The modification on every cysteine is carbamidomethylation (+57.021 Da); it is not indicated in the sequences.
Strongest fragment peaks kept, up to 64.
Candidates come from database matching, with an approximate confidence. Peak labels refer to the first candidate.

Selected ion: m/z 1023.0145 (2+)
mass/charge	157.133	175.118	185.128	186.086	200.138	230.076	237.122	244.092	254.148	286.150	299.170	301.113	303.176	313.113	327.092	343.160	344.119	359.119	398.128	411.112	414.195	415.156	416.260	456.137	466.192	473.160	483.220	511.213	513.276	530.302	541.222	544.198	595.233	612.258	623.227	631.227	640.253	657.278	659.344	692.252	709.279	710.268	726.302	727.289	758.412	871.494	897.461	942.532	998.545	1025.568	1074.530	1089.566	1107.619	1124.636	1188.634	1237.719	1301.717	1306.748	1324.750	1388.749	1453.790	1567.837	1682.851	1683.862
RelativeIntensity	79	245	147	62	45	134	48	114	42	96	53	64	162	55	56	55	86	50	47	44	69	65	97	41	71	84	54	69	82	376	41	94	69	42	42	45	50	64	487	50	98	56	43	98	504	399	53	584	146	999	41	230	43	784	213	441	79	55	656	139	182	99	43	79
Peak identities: y(1) +R at 175.118 | y(2) +Q at 303.176 | y(3) +I at 416.260 | y(4) +N at 530.302 | y(5) +E at 659.344 | y(6) +V at 758.412 | y(7) +L at 871.494 | y(8) +A at 942.532 | y(9) +M[Oxidation] at 1089.566 | y(10) +V at 1188.634 | y(11) +L at 1301.717 | y(12) +S at 1388.749 | b(2) +IA at 185.128 | b(3) +N at 299.170 | b(4) +D at 414.195 | b(6) +NE at 657.278 | y(2)-NH3 at 286.150 | y(4)-NH3 at 513.276 | y(9)-CH4SO at 1025.568 | y(10)-CH4SO at 1124.636 | y(11)-CH4SO at 1237.719 | y(12)-CH4SO at 1324.750 | y(13)-CH4SO at 1453.790 | y(14)-CH4SO at 1567.837 | y(15)-CH4SO at 1682.851 | b(5)-NH3 at 511.213 | b(6)-NH3 at 640.253 | b(7)-H2O at 726.302 | b(7)-NH3 at 727.289 | a(2) at 157.133 | int AN at 186.086 | int ND at 230.076 | int NE at 244.092 | int AND at 301.113 | int VEN at 343.160 | int NDN at 344.119 | int DNE at 359.119 | int ANDN at 415.156 | int NDNE at 473.160 | y(15)-CH4SO isotope at 1683.862
Rank 1: IANDNESLVM[Oxidation]ALVENIQR
Chance of being right: 99%
Mods: oxidation on M10; Chemical formula: C85H145N25O31S; Precursor mass error: -5.6 ppm; Backbone bonds with an ion: 15 of 17; Source protein: ParB-like partition protein (Fjoh_0203, A5FNH8); Precursor neutral mass: 2044.014 Da

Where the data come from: Species of origin: Flavobacterium johnsoniae UW101. Sample details: strain: UW101; material: soluble fraction; extract: SDS-PAGE gel bands, trypsin digest. Digested with trypsin. Data acquired on Orbitrap Fusion Lumos.